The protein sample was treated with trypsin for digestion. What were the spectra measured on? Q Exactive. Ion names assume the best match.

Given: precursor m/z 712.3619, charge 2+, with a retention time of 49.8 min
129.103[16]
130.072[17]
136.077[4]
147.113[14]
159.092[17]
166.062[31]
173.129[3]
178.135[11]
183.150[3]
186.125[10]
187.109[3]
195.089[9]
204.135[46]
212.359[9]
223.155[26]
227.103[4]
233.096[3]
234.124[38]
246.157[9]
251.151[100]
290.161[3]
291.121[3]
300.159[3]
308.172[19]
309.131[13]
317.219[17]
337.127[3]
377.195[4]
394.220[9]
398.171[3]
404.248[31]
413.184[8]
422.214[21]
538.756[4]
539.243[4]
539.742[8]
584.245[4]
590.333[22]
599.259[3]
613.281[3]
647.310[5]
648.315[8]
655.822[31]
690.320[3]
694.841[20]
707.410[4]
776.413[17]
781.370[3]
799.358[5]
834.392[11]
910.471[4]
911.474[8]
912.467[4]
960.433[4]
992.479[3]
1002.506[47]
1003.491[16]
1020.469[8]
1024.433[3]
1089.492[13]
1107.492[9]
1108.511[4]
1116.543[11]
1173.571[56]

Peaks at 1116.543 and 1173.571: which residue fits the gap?
Subtraction gives 57.028, which matches the residue mass of glycine (G) (57.021).

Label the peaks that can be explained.
147.11,y1
204.14,y2
317.22,y3
404.25,y4
590.33,y5
776.41,y6
1002.51,y8
1116.54,y9
1173.57,y10
655.82,y11++
251.15,b2
308.17,b3
422.21,b4
648.32,b6
834.39,b7
1020.47,b8
1107.49,b9
129.10,y1-H2O
186.13,y2-H2O
187.11,y2-NH3
647.31,y11-NH3++
290.16,b3-H2O
1089.49,b9-H2O
223.16,a2
394.22,a4
992.48,a8
195.09,int(HG)
227.10,int(PE)
309.13,int(HGN)
413.18,int(PEW)
599.26,int(PEWW)
159.09,imm W

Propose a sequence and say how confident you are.
LHGNPEWWSIGK
Conf.: very high, 99%